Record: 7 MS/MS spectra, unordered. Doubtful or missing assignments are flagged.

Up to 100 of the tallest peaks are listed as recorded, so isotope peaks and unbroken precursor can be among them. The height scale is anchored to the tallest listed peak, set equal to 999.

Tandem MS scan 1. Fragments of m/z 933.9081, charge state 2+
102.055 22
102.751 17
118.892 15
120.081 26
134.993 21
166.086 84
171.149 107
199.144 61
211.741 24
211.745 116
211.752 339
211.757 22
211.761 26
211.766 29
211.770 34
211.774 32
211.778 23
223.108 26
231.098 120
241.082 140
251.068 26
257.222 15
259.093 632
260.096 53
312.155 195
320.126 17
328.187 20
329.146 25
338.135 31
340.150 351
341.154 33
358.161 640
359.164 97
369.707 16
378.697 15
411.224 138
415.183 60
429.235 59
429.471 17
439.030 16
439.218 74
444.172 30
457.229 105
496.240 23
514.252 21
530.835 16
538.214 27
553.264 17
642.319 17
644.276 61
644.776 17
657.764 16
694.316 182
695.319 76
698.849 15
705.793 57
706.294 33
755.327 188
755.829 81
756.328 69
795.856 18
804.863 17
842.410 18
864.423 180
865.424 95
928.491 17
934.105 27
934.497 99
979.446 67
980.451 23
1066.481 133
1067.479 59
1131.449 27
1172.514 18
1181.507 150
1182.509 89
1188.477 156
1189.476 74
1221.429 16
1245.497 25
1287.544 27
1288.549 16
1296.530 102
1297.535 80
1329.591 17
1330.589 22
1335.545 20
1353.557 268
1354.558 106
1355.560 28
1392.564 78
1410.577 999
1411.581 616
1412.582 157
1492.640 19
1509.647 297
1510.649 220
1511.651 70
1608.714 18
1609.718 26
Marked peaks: y1 166.086, y2 223.108, y3 338.135, y5 538.214, y6 694.316, y8 864.423, y9 979.446, y10 1066.481, y11 1181.507, y12 1296.530, y13 1353.557, y14 1410.577, y14(2+) 705.793, y15 1509.647, y15(2+) 755.327, y16 1608.714, y16(2+) 804.863, b2 259.093, b3 358.161, b4 457.229, b5 514.252, b13 1329.591, y3-H2O 320.126, y13-H2O 1335.545, y14-H2O 1392.564, y16-H2O(2+) 795.856, b2-H2O 241.082, b3-H2O 340.150, b4-H2O 439.218, b5-H2O 496.240, b6-H2O 553.264, a1 102.055, a2 231.098, a4 429.235, internal-VV-CO 171.149, internal-VV 199.144, internal-EVV 328.187, internal-VGGD 329.146, imm F 120.081, b2 iso1 260.096, b3-H2O iso1 341.154, b3 iso1 359.164, y6 iso1 695.319, y14(2+) iso1 706.294, y15(2+) iso1 755.829, y15(2+) iso2 756.328, y8 iso1 865.424, y9 iso1 980.451, y10 iso1 1067.479, y11 iso1 1182.509, y12 iso1 1297.535, b13 iso1 1330.589, y13 iso1 1354.558, y13 iso2 1355.560, y14 iso1 1411.581, y14 iso2 1412.582, y15 iso1 1510.649, y15 iso2 1511.651, y16 iso1 1609.718
Interpretation: EEVVGGDDSDGLRAEDGF
Estimated confidence: 0.99
Alternatives: none
Calculated monoisotopic mass: 1865.7915 Da; Organism: Homo sapiens

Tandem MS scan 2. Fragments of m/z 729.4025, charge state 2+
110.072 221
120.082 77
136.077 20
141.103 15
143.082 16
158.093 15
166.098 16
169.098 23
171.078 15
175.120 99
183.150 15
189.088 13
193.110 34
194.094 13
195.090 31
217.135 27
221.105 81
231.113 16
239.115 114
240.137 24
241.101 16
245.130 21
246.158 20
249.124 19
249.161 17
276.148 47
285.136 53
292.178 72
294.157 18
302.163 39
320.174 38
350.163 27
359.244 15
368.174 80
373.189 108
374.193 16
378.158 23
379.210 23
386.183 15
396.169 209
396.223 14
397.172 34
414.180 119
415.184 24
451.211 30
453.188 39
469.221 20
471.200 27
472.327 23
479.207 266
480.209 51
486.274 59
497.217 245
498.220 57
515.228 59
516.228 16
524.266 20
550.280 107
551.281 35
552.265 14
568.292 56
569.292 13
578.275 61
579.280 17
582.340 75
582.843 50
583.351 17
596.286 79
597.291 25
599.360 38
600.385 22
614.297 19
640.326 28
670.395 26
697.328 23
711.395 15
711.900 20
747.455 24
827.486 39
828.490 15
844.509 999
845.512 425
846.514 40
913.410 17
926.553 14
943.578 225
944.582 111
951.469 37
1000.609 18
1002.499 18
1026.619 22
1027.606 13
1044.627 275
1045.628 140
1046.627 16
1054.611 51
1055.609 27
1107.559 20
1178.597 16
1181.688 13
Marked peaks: y1 175.120, y2 246.158, y3 359.244, y4 472.327, y5 600.385, y6 747.455, y7 844.509, y8 943.578, y9 1044.627, y10 1181.688, b3 414.180, b4 515.228, b5 614.297, b9(2+) 550.280, y1-NH3 158.093, y7-NH3 827.486, y8-NH3 926.553, y9-H2O 1026.619, y9-NH3 1027.606, y10-H2O(2+) 582.340, b3-H2O 396.169, b4-H2O 497.217, b5-H2O 596.286, a2 249.124, a3 386.183, internal-PF-CO 217.135, internal-HT-H2O 221.105, internal-HT 239.115, internal-PF 245.130, internal-FH 285.136, internal-PFQ 373.189, internal-PFQL 486.274, internal-PFQLL 599.360, internal-PFQLLA 670.395, imm H 110.072, imm F 120.082, internal-PFQ iso1 374.193, b3-H2O iso1 397.172, b3 iso1 415.184, b4-H2O iso1 498.220, b4 iso1 516.228, y10-H2O(2+) iso1 582.843, b5-H2O iso1 597.291, y7-NH3 iso1 828.490, y7 iso1 845.512, y7 iso2 846.514, y8 iso1 944.582, y9 iso1 1045.628, y9 iso2 1046.627
Interpretation: EFHTVPFQLLAR
Estimated confidence: 0.99
Alternatives: none
Calculated monoisotopic mass: 1456.7827 Da; Organism: Homo sapiens

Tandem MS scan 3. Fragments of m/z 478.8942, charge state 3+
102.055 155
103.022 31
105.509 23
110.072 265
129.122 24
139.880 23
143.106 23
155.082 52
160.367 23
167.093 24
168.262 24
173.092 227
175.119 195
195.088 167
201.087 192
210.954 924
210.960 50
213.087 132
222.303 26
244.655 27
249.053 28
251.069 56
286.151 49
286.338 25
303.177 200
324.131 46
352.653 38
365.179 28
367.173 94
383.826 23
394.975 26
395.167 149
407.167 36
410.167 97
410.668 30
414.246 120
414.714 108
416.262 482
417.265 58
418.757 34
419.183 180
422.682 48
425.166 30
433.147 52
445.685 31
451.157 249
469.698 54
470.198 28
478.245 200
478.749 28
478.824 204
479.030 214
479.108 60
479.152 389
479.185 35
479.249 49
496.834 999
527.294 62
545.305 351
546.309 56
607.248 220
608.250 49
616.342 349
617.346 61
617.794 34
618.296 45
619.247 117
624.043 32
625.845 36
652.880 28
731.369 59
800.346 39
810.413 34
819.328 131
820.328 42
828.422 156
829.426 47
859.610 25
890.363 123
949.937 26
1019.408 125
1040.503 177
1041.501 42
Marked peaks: y1 175.119, y2 303.177, y3 416.262, y4 545.305, y5 616.342, y6 731.369, y7 828.422, y7(2+) 414.714, y9 1040.503, y11(2+) 617.794, b2 201.087, b4 395.167, b6 607.248, b7(2+) 352.653, b8 819.328, b8(2+) 410.167, b9 890.363, b9(2+) 445.685, b10 1019.408, y2-NH3 286.151, y4-H2O 527.294, y7-H2O 810.413, a2 173.092, a4 367.173, internal-GH-CO 167.093, internal-GH 195.088, internal-PD 213.087, internal-EGH 324.131, internal-GHPD 407.167, internal-PDPD 425.166, imm E 102.055, imm H 110.072, b8(2+) iso1 410.668, y3 iso1 417.265, y4 iso1 546.309, b6 iso1 608.250, y5 iso1 617.346, y11(2+) iso1 618.296, b8 iso1 820.328, y7 iso1 829.426, y9 iso1 1041.501
Interpretation: AEGHPDPDAELQR
Estimated confidence: 0.99
Alternatives: none
Calculated monoisotopic mass: 1433.6535 Da; Organism: Homo sapiens

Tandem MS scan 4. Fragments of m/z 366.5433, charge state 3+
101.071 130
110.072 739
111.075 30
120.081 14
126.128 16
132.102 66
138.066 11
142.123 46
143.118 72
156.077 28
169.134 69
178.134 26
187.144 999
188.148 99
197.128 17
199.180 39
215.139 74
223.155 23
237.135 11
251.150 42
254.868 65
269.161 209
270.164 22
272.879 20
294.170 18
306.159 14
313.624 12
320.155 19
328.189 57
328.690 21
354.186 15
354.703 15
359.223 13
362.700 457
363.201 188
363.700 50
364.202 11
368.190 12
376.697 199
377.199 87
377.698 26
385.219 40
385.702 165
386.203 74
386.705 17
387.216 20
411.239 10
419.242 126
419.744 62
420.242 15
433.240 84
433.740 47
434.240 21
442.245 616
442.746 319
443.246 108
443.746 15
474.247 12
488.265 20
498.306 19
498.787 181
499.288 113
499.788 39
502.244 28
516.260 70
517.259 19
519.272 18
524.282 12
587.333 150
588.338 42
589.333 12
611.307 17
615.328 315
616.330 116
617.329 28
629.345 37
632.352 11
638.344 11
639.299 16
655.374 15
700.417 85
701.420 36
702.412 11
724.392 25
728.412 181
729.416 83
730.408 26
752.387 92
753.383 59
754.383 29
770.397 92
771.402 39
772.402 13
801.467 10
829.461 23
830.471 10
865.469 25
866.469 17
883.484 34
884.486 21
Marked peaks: y1 132.102, y2 269.161, y5 655.374, y5(2+) 328.189, y6 770.397, y6(2+) 385.702, y7 883.484, y7(2+) 442.245, y8(2+) 498.787, b2 215.139, b7 829.461, y2-H2O 251.150, y5-NH3 638.344, y6-H2O 752.387, y6-H2O(2+) 376.697, y7-H2O 865.469, y7-H2O(2+) 433.240, b2-H2O 197.128, a2 187.144, a7 801.467, internal-VH 237.135, internal-LDR 385.219, internal-RMV 387.216, internal-LLDR 498.306, internal-DRMV 502.244, internal-LDRM 516.260, imm H 110.072, imm H iso1 111.075, a2 iso1 188.148, y2 iso1 270.164, y5(2+) iso1 328.690, y6-H2O(2+) iso1 377.199, y6-H2O(2+) iso2 377.698, y6(2+) iso1 386.203, y6(2+) iso2 386.705, y7-H2O(2+) iso1 433.740, y7-H2O(2+) iso2 434.240, y7(2+) iso1 442.746, y7(2+) iso2 443.246, y7(2+) iso3 443.746, y8(2+) iso1 499.288, y8(2+) iso2 499.788, internal-LDRM iso1 517.259, y6 iso1 771.402, y6 iso2 772.402, b7 iso1 830.471, y7-H2O iso1 866.469, y7 iso1 884.486
Interpretation: TLLDRMVHL
Estimated confidence: 0.99
Alternatives: none
Calculated monoisotopic mass: 1096.6063 Da; Organism: Homo sapiens

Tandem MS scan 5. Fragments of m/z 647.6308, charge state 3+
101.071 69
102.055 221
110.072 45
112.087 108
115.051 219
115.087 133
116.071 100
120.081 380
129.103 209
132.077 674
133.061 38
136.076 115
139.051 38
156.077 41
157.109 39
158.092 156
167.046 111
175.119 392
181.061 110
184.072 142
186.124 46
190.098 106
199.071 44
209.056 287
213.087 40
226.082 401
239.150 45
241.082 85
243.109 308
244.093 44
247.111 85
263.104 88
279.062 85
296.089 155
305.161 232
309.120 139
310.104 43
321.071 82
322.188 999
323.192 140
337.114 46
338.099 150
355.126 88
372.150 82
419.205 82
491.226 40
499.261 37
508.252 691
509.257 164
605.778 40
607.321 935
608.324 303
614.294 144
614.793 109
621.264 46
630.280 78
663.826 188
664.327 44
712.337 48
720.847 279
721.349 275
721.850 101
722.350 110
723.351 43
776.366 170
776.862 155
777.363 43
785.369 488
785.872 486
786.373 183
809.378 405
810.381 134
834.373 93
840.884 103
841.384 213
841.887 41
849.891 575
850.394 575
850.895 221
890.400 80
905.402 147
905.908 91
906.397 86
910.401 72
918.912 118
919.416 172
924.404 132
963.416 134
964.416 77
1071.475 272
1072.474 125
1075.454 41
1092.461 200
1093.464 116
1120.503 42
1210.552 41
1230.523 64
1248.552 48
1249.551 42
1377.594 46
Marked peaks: y1 175.119, y2 322.188, y4 508.252, y5 607.321, y7 809.378, y8 924.404, y9 1071.475, y10(2+) 614.294, y11(2+) 663.826, y12(2+) 720.847, y13(2+) 785.369, y14(2+) 849.891, b2 243.109, b3 372.150, y1-H2O 157.109, y1-NH3 158.092, y2-NH3 305.161, y4-NH3 491.226, y10-NH3 1210.552, y10-NH3(2+) 605.778, y12-NH3(2+) 712.337, y13-H2O(2+) 776.366, y14-H2O(2+) 840.884, y14-NH3(2+) 841.384, y15-NH3(2+) 905.402, b2-NH3 226.082, b3-NH3 355.126, internal-EN 244.093, internal-FD 263.104, internal-RFD 419.205, internal-ENVR 499.261, imm Q 101.071, imm E 102.055, imm R-NH3 112.087, imm F 120.081, y2 iso1 323.192, y4 iso1 509.257, y5 iso1 608.324, y10(2+) iso1 614.793, y11(2+) iso1 664.327, y12(2+) iso1 721.349, y12(2+) iso2 721.850, y12(2+) iso3 722.350, y13-H2O(2+) iso1 776.862, y13-H2O(2+) iso2 777.363, y13(2+) iso1 785.872, y13(2+) iso2 786.373, y7 iso1 810.381, y14-NH3(2+) iso1 841.887, y14(2+) iso1 850.394, y14(2+) iso2 850.895, y15-NH3(2+) iso1 905.908, y9 iso1 1072.474
Interpretation: NQEENVRFDSDVGEFR
Estimated confidence: 0.99
Alternatives: none
Calculated monoisotopic mass: 1939.8660 Da

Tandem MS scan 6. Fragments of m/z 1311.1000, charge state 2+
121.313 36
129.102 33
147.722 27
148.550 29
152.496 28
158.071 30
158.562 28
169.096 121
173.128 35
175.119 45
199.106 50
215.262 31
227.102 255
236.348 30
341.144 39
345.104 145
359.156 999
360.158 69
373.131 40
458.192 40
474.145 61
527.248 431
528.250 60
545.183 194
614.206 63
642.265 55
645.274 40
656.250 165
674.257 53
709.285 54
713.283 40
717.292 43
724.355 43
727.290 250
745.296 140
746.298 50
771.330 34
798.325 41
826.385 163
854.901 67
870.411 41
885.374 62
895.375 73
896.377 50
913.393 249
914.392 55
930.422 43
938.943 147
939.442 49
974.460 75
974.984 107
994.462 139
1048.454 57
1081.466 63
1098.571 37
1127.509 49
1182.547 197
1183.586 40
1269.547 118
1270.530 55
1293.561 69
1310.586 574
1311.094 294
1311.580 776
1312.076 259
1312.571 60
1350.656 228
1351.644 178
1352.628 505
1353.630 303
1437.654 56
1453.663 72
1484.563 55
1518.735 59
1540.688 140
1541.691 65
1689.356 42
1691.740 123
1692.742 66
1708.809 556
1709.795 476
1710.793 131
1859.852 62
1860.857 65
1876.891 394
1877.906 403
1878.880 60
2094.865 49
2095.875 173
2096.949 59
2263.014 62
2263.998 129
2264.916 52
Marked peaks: y3 359.156, y5 527.248, y6 642.265, y10 1127.509, y12 1352.628, y13 1453.663, y14 1540.688, y16 1708.809, y16(2+) 854.901, y18 1876.891, y18(2+) 938.943, y19(2+) 974.460, b7 674.257, b8 745.296, b10 913.393, b12 1081.466, b14 1269.547, b23 2263.014, y3-H2O 341.144, y16-NH3 1691.740, y18-NH3 1859.852, y18-NH3(2+) 930.422, b7-H2O 656.250, b8-H2O 727.290, b10-H2O 895.375, a2 173.128, parent(2+) 1311.094, internal-AP 169.096, internal-TP 199.106, internal-PE 227.102, internal-N[Deamidated]GGD 345.104, internal-QED 373.131, y3 iso1 360.158, y5 iso1 528.250, b8 iso1 746.298, b10-H2O iso1 896.377, b10 iso1 914.392, y18(2+) iso1 939.442, y12 iso1 1353.630, y14 iso1 1541.691, y16-NH3 iso1 1692.742, y18-NH3 iso1 1860.857, y18 iso1 1877.906
Interpretation: SLN[Deamidated]GGDEAPAPASTPQEDKLDPAPEN
Estimated confidence: 0.90
Alternatives: none
Calculated monoisotopic mass: 2620.1776 Da; Organism: Homo sapiens

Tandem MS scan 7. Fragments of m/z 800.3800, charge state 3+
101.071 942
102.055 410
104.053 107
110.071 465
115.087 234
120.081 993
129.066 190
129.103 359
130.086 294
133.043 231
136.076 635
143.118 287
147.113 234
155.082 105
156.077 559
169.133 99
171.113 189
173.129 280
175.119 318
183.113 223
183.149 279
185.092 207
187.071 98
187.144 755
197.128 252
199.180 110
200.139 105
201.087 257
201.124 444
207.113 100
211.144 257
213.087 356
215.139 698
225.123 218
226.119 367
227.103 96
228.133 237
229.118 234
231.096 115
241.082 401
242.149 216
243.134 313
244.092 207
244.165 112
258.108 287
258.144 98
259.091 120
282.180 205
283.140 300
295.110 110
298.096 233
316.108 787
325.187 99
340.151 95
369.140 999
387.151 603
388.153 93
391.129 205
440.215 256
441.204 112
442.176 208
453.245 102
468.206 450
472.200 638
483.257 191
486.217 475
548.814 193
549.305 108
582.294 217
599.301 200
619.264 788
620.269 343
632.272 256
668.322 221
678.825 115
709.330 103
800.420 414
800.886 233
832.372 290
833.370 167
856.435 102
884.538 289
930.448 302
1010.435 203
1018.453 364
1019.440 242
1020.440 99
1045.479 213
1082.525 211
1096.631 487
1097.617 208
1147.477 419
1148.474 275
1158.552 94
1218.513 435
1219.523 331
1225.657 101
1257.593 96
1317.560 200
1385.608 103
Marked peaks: y1 156.077, y2 316.108, y4 472.200, y5 619.264, y7 832.372, y10 1147.477, y11 1218.513, b2 259.091, b3 387.151, b4 486.217, b5 599.301, b8 856.435, b10 1082.525, y2-H2O 298.096, b2-H2O 241.082, b3-H2O 369.140, b4-H2O 468.206, b6-H2O 668.322, a1 102.055, a2 231.096, internal-AEG 258.108, internal-SLG 258.144, imm Q 101.071, imm H 110.071, imm F 120.081, imm C(cam) 133.043, b3 iso1 388.153, y5 iso1 620.269, y7 iso1 833.370, y10 iso1 1148.474, y11 iso1 1219.523
Interpretation: EEQVISLGPQ[Deamidated]VAEGENVFGVC[Carbamidomethyl]H
Estimated confidence: 0.60
Alternatives: EEQVISLGPQVAEGENVFGVC[Carbamidomethyl]H picked at isotope +1 0.40
Organism: Homo sapiens

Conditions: Organism(s): Homo sapiens. Method used for fragmentation: HCD.